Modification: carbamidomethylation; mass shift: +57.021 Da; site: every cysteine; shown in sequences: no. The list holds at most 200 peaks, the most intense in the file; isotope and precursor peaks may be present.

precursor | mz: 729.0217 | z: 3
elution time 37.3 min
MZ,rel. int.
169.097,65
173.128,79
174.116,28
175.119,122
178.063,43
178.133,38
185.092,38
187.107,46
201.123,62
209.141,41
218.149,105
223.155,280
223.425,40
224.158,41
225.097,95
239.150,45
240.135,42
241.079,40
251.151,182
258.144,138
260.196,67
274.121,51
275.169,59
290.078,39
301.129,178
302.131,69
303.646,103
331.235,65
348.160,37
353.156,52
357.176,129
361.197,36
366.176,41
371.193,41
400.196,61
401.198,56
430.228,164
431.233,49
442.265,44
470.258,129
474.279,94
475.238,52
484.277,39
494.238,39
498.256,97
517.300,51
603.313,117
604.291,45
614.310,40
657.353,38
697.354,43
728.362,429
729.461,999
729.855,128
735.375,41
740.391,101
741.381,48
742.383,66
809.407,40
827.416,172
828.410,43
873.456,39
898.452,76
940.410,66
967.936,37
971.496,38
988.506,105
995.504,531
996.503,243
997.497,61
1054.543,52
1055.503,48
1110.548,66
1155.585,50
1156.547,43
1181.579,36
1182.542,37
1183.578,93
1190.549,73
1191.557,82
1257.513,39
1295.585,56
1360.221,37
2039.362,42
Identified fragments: y8 at 995.504; a2 at 223.155; y8 M+1 at 996.503; b2 at 251.151; y6 at 827.416; y1 at 175.119; y4 at 603.313; y5 at 740.391; y8^2 at 498.256; y3 at 474.279; b11 M+1 at 1191.557; y7 at 898.452; b11 at 1190.549; y9 at 1110.548; y11 at 1295.585; SHQ internal at 353.156; b4 at 475.238; a2 M+1 at 224.158; y6-H2O at 809.407; b9-NH3^2 at 494.238; y10 at 1181.579; y2 at 361.197
Best candidate: HISHQTSVNADPASHEIWR - 99%
Modified residues: none; Chemical formula: C94H141N31O30; Calculated monoisotopic mass: 2184.0461 Da; Share of listed intensity explained: 34%; Cleavages seen: 13 of 18; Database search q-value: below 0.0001; Protein's organism: Homo sapiens; Observed mass: 2184.043 Da

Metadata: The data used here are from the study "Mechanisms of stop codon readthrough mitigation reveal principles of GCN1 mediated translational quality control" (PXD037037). Species in the dataset: Caenorhabditis elegans and Homo sapiens. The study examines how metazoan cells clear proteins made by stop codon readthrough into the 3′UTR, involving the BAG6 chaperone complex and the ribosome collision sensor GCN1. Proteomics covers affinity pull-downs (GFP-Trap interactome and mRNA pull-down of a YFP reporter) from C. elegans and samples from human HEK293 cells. Digestion enzyme: trypsin. MS2 spectra: HCD, acquired on Q Exactive HF.